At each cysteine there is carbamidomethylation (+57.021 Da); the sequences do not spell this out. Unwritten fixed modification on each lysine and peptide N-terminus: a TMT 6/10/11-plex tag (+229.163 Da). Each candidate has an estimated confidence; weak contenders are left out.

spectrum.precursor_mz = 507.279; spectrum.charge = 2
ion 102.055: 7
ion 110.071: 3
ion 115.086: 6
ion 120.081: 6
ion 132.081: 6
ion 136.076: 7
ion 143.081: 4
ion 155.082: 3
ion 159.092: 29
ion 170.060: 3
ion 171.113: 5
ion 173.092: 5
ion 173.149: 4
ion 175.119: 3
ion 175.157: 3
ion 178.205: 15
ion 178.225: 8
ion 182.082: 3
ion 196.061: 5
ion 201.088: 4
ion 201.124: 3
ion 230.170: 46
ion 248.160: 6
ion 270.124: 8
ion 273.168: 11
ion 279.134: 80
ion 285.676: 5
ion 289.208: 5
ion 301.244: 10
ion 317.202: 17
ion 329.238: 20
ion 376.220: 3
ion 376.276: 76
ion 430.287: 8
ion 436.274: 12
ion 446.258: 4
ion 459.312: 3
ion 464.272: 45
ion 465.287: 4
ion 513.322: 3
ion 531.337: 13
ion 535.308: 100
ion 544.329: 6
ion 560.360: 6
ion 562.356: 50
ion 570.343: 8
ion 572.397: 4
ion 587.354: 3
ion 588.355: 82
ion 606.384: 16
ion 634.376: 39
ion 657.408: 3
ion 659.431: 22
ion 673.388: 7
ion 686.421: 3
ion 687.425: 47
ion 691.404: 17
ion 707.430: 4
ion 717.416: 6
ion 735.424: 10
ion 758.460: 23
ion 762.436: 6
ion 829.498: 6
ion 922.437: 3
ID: SFIGTPY
Reliability: 95%
Modified residues: only the fixed ones | Share of listed intensity explained: 31% | Stretches of unproven order: I3-G4
Ions assigned:
120.081,immonium F
136.076,immonium Y
182.082,y1
230.170,whole tag
279.134,y2
289.208,a1
317.202,b1
436.274,a2
446.258,b2-H2O
464.272,b2
606.384,a4
634.376,b4
707.430,a5
717.416,b5-H2O
735.424,b5

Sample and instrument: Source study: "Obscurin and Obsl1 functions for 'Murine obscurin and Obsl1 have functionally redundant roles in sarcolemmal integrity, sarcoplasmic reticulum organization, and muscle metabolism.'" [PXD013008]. The sample analysed here came from Mus musculus. Conditions of this sample: run type: fraction series; material: tibialis anterior muscle. Enzymatic digestion was performed using trypsin. The measurements used LTQ Orbitrap Elite as the mass spectrometer and HCD for fragmentation.